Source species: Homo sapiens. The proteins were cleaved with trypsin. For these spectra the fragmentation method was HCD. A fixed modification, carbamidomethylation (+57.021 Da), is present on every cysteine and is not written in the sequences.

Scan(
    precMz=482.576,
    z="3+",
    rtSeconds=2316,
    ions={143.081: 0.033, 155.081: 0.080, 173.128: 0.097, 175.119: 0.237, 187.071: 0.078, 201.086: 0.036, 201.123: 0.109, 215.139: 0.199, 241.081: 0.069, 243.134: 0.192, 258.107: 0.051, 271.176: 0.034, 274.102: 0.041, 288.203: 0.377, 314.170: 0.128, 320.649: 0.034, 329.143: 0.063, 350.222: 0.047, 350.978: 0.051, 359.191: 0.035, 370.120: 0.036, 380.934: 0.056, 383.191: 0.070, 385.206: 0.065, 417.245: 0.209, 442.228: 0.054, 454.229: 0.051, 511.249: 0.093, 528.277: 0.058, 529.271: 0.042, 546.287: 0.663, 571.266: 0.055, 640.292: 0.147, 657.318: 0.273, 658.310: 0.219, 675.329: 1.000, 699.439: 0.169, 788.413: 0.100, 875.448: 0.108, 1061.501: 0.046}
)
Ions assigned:
ion	m/z
y1 +R	175.119
y2 +I	288.203
y3 +E	417.245
y4 +E	546.287
y5 +E	675.329
y6 +L	788.413
y7 +S	875.448
y9 +GE	1061.501
b2 +LE	243.134
b3 +A	314.170
b4 +A	385.206
b5 +G	442.228
b6 +E	571.266
b7 +S	658.310
y2-NH3	271.176
y4-H2O	528.277
y5-H2O	657.318
b7-H2O	640.292
a2	215.139
internal-AA	143.081
internal-SL-CO	173.128
internal-GE	187.071
internal-EA	201.086
internal-SL	201.123
internal-AGE	258.107
internal-GES	274.102
internal-EAAG	329.143
Assignment: LEAAGESLEEEIR
Est. probability: 0.99
Explained intensity: 85%